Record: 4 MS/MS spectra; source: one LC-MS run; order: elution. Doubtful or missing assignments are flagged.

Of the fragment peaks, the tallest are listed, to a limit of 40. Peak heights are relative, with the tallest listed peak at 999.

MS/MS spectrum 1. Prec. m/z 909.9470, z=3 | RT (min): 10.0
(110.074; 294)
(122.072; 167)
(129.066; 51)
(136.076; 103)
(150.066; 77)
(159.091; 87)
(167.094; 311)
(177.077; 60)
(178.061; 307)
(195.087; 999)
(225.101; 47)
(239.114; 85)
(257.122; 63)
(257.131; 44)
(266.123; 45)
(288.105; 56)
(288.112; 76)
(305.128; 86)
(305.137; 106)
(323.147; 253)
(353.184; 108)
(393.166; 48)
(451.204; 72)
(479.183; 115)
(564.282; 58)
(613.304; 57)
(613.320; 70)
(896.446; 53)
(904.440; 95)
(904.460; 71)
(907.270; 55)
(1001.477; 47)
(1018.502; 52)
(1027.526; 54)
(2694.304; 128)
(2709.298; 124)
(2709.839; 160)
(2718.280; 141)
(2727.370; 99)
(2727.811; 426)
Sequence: no peptide assigned

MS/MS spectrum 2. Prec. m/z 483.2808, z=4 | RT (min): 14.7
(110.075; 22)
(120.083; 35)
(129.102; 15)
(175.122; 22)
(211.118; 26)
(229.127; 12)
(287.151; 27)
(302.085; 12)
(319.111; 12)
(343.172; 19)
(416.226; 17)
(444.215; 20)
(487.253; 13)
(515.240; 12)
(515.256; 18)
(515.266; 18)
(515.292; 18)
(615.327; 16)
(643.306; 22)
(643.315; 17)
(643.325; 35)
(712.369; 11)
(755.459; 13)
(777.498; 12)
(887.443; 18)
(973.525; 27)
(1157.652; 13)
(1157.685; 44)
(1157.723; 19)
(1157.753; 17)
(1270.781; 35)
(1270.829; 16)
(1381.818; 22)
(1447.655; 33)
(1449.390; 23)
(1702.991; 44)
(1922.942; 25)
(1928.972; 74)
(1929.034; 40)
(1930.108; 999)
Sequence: ARDTAQIFRVNLRTLR
Confidence in the match: probable, 90%
Also possible: nothing close
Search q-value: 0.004
Protein: HLA class I histocompatibility antigen, alpha chain E (HLA-E, P13747)
Protein's organism: Homo sapiens
Assigned peaks:
m/z 175.122: y1
m/z 1702.991: y14
m/z 343.172: b3
m/z 444.215: b4
m/z 515.256: b5
m/z 643.315: b6
m/z 755.459: y6-NH3
m/z 1157.685: y9-NH3
m/z 1270.781: y10-NH3
m/z 211.118: b2-NH3
m/z 416.226: a4
m/z 1930.108: p
m/z 120.083: imm F

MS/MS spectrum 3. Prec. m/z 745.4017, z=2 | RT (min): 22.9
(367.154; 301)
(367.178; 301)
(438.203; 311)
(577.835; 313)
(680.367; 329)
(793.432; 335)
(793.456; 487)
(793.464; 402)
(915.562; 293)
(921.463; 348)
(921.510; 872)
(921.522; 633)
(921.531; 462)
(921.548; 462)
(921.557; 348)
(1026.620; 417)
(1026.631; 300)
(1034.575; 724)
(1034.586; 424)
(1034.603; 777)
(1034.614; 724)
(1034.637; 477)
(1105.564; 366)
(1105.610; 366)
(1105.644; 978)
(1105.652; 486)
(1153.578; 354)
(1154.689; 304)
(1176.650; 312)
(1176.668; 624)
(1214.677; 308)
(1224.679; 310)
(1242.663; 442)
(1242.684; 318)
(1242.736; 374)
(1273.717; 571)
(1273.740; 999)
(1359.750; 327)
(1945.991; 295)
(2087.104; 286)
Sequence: ESPAALQLRYLQT
Confidence in the match: secure, 99%
Also possible: nothing close
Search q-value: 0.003
Protein: Stomatin (STOM, P27105)
Protein's organism: Homo sapiens
Assigned peaks:
m/z 680.367: y5
m/z 793.456: y6
m/z 921.510: y7
m/z 1034.603: y8
m/z 1105.644: y9
m/z 1176.668: y10
m/z 1273.717: y11
m/z 1242.684: b11
m/z 367.154: b4-H2O
m/z 438.203: b5-H2O
m/z 1224.679: b11-H2O

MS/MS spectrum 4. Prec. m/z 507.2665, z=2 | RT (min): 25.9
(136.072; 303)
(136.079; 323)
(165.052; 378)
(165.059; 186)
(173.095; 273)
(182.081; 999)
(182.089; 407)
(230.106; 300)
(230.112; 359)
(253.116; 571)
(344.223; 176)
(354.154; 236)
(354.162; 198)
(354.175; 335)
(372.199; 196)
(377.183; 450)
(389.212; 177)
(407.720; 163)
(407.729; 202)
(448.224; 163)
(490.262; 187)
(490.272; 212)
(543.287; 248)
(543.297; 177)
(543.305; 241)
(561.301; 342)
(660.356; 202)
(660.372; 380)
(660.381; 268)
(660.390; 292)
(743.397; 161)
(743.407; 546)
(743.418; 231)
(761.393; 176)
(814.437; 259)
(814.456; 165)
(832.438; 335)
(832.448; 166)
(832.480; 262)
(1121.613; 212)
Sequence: TQFIAVTAY
Confidence in the match: secure, 99%
Also possible: nothing close
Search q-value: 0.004
Assigned peaks:
m/z 182.081: y1
m/z 253.116: y2
m/z 354.162: y3
m/z 230.112: b2
m/z 377.183: b3
m/z 490.262: b4
m/z 561.301: b5
m/z 660.372: b6
m/z 832.448: b8
m/z 543.297: b5-H2O
m/z 743.407: b7-H2O
m/z 814.437: b8-H2O
m/z 136.072: imm Y

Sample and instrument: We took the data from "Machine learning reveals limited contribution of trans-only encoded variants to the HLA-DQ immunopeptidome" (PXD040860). Taxon: Homo sapiens. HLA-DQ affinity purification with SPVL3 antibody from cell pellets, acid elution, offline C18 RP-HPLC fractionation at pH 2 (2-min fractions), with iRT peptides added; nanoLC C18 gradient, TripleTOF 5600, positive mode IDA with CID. The experiment did not involve protease digestion of the sample. MS instrument: TripleTOF 5600.